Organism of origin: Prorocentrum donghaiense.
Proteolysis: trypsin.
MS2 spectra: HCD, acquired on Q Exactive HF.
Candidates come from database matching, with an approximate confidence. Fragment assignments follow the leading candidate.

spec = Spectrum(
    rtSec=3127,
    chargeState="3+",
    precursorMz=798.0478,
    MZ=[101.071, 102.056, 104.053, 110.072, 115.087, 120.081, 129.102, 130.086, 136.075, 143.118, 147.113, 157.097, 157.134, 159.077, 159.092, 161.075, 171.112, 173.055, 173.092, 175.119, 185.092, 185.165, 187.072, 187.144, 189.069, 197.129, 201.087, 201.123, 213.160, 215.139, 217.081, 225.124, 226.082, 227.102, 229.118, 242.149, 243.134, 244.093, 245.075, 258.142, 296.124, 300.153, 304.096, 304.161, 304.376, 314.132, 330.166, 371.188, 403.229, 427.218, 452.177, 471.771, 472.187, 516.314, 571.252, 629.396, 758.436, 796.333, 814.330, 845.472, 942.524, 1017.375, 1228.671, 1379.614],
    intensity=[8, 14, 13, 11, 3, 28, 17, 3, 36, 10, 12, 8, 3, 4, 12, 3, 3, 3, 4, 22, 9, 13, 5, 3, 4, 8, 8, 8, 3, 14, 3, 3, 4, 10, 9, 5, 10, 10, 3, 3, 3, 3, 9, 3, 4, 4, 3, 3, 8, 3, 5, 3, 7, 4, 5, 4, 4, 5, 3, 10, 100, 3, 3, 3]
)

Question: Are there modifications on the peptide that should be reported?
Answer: The answer is no.

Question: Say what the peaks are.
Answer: {"a1": 102.056, "immonium M": 104.053, "immonium Y": 136.075, "internal GI-CO": 143.118, "internal PS-CO": 157.097, "internal GM-CO": 161.075, "internal GI": 171.112, "internal DG": 173.055, "y1": 175.119, "internal PS": 185.092, "internal LV-CO": 185.165, "internal GM": 189.069, "internal VE-CO": 201.123, "internal LV": 213.160, "internal EL-CO": 215.139, "internal SE": 217.081, "internal EL-H2O": 225.124, "b2-H2O": 226.082, "internal PE": 227.102, "internal VE": 229.118, "internal EL": 243.134, "b2": 244.093, "internal PSE-H2O": 296.124, "internal GMD": 304.096, "y2": 304.161, "internal PSE": 314.132, "internal SEL": 330.166, "y3": 403.229, "internal IPSE": 427.218, "b4-H2O": 452.177, "y8^2": 471.771, "internal NPEM": 472.187, "y4": 516.314, "internal PEMNV": 571.252, "y5": 629.396, "y6": 758.436, "b7-H2O": 796.333, "y7": 845.472, "y8": 942.524}

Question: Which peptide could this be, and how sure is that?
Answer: ENPEMNVYGMDGIPSELLVER
Match probability: 0.90
Other candidates: none in contention

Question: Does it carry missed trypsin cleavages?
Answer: None present.

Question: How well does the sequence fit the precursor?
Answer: Using the theoretical m/z of 798.0435, one obtains an error of +5.4 ppm.

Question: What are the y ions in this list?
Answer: y1, y2, y3, y4, y5, y6, y7 and y8.